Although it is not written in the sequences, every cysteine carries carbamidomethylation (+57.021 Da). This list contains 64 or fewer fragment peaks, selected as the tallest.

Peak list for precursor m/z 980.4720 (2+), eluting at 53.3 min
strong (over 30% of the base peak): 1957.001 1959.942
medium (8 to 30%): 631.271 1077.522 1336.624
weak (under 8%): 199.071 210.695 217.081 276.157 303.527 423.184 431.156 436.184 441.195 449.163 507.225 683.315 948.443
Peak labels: 276.16 y2 +EK; 436.18 y3 +C; 507.23 y4 +A; 1077.52 y9; 441.20 b4; 683.32 b6 +LE; 423.18 b4-18; 1336.62 b12-18
Hits:
1. [Gln->pyro-Glu]-QLSELEAEDRLSVACEK (very likely, 90%)
PTMs: cyclisation to pyroglutamate on the N-terminus; Chemical formula: C81H134N22O32S; Error: +2.0 ppm; Explained intensity: 17%; Source protein: Protein translocase subunit SecA (CHLRE_12g517900v5, A0A2K3D3X9); Residues: 644-660; Species: Chlamydomonas reinhardtii; Observed mass: 1958.929 Da; Order not shown by the fragments: Q1-E4, L5-E6, A7-E8, D9-V13, E16-K17

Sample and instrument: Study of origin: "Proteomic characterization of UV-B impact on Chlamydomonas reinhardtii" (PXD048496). Species of origin: Chlamydomonas reinhardtii. The digest was prepared with trypsin. Recorded on Q Exactive HF.